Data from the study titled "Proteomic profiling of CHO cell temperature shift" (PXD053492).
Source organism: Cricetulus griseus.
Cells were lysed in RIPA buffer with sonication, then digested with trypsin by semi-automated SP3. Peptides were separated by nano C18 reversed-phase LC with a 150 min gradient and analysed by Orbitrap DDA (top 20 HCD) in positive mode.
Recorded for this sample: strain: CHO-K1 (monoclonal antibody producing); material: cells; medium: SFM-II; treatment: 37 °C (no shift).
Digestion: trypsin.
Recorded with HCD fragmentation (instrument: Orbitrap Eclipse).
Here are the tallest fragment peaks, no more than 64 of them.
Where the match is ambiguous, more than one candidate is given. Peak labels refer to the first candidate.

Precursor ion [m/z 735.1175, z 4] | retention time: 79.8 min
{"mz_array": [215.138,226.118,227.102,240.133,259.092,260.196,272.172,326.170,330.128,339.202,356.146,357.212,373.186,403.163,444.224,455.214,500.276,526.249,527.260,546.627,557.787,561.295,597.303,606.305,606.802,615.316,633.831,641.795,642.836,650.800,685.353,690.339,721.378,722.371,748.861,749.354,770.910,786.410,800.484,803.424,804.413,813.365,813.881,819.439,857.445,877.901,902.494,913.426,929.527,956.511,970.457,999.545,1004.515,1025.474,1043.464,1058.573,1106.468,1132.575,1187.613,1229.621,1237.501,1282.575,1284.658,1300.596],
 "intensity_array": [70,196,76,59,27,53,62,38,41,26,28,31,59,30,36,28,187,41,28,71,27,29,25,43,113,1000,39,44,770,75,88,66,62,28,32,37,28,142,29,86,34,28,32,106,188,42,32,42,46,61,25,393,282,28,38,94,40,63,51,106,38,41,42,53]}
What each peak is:
m/z 561.30: y4
m/z 690.34: y5 +E
m/z 803.42: y6 +L
m/z 902.49: y7 +V
m/z 999.55: y8 +P
m/z 500.28: y8²⁺
m/z 721.38: y12²⁺
m/z 770.91: y13²⁺ +V
m/z 819.44: y14²⁺ +P
m/z 546.63: y14³⁺
m/z 357.21: b3 +EKV
m/z 1300.60: b10
m/z 650.80: b10²⁺
m/z 748.86: b12²⁺ +PV
m/z 877.90: b14²⁺ +EE
m/z 913.43: b15²⁺ +A
m/z 240.13: b2-H2O
m/z 339.20: b3-H2O
m/z 597.30: b5-NH3
m/z 1025.47: b8-H2O
m/z 1282.58: b10-H2O
m/z 641.80: b10-H2O²⁺
m/z 326.17: int. PVE
m/z 330.13: int. EEA
m/z 455.21: int. PVEE
m/z 526.25: int. PVEEA
Proposed sequence: EKVWAHYEEQPVEEALPVLEEKER - 90%
Mods: none; Chemical formula: C132H201N33O43; Calculated monoisotopic mass: 2936.4556 Da; Mass error: -5.0 ppm; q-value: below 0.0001; Order taken from the database: E1-V3, W4-Q10, E21-R24